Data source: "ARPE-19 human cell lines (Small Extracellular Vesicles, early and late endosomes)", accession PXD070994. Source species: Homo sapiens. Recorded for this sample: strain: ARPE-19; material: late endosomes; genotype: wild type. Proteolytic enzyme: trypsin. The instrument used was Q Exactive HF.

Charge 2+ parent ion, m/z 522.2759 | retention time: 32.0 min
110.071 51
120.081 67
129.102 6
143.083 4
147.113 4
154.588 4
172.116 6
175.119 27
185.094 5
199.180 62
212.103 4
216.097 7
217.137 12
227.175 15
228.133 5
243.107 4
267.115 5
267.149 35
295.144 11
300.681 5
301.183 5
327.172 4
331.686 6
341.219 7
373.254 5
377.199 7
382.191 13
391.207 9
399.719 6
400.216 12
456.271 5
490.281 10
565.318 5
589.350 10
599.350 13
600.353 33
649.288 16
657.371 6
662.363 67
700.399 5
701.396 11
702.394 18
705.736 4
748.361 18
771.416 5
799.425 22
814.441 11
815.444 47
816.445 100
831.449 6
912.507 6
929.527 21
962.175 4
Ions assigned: [(175.119, "y1"), (565.318, "y4"), (662.363, "y5"), (331.686, "y5 2+"), (799.425, "y6"), (400.216, "y6 2+"), (912.507, "y7"), (382.191, "b3"), (217.137, "a2"), (110.071, "imm H")]
Possible identities: {"MIHPNLYR": "secure, 99%"}
PTMs: none | Theoretical neutral mass: 1042.5382 Da | Precursor mass error: -0.9 ppm | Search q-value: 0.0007 | Source protein: Protein transport protein Sec24B (SEC24B, O95487) | Measured neutral mass: 1042.537 Da | Residues whose order the peaks leave open: N5-Y7